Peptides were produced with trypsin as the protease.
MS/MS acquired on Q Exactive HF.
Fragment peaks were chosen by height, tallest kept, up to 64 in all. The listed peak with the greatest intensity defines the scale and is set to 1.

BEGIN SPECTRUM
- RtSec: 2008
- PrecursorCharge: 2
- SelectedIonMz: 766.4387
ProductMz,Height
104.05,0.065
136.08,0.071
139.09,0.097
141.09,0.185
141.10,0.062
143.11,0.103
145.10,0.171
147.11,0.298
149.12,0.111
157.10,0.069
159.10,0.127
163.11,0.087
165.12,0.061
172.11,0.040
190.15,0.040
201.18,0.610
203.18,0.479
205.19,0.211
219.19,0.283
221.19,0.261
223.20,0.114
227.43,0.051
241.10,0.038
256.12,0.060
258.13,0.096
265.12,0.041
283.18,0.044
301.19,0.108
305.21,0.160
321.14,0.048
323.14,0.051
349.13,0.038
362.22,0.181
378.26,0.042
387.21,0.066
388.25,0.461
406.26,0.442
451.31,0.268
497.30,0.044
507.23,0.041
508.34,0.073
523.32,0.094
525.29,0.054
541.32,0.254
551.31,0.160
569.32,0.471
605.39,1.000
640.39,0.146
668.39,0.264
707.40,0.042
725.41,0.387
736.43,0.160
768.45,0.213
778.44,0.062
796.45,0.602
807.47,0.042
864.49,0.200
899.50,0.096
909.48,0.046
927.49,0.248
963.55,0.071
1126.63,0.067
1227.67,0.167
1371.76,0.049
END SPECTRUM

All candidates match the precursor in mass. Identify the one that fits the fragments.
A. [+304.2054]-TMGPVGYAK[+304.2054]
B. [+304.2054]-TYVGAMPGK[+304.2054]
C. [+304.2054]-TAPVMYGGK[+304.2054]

B, that is, [+304.2054]-TYVGAMPGK[+304.2054]. b and y ions that find a matching peak: 3 for A, 14 for B and 4 for C.

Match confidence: secure, 99%
What each peak is: 451.31 [y1], 508.34 [y2], 605.39 [y3], 736.43 [y4], 807.47 [y5], 864.49 [y6], 963.55 [y7], 1126.63 [y8], 406.26 [b1], 569.32 [b2], 668.39 [b3], 725.41 [b4], 796.45 [b5], 927.49 [b6], 551.31 [b2-H2O], 707.40 [b4-H2O], 778.44 [b5-H2O], 909.48 [b6-H2O], 378.26 [a1], 541.32 [a2], 640.39 [a3], 768.45 [a5], 157.10 [int(VG)], 104.05 [immonium M], 136.08 [immonium Y]